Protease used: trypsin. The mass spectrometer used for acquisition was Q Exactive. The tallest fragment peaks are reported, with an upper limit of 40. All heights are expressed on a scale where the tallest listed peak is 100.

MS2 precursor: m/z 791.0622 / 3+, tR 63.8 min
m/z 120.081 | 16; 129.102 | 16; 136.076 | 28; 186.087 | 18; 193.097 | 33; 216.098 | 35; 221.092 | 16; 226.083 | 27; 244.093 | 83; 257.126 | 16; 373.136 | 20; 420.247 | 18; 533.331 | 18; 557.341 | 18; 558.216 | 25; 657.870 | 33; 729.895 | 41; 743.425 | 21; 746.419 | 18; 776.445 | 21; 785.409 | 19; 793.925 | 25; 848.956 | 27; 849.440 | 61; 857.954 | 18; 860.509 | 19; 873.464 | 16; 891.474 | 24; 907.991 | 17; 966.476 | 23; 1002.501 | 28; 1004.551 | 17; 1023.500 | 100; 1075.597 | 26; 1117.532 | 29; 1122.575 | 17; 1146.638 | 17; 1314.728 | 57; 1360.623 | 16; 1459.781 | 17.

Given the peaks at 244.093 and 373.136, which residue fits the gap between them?
Observed difference: 129.043. Matching residue: glutamate (E). Residue mass: 129.043.

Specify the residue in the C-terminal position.
It is lysine (K).

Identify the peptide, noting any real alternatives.
NEENAVQQGSPAAAIDKDISSVK (secure)

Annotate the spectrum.
129.102 (y1-H2O), 186.087 (internal NA), 216.098 (a2), 226.083 (b2-H2O), 244.093 (b2), 257.126 (internal QQ), 373.136 (b3), 420.247 (y4), 533.331 (y5), 558.216 (b5), 657.870 (y13 2+), 729.895 (y15 2+), 776.445 (y7), 785.409 (y16-NH3 2+), 793.925 (y16 2+), 848.956 (y17-H2O 2+), 849.440 (y17-NH3 2+), 857.954 (y17 2+), 873.464 (y8-H2O), 891.474 (y8), 1075.597 (y10), 1146.638 (y11), 1314.728 (y13)

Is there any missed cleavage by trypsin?
1, after K17.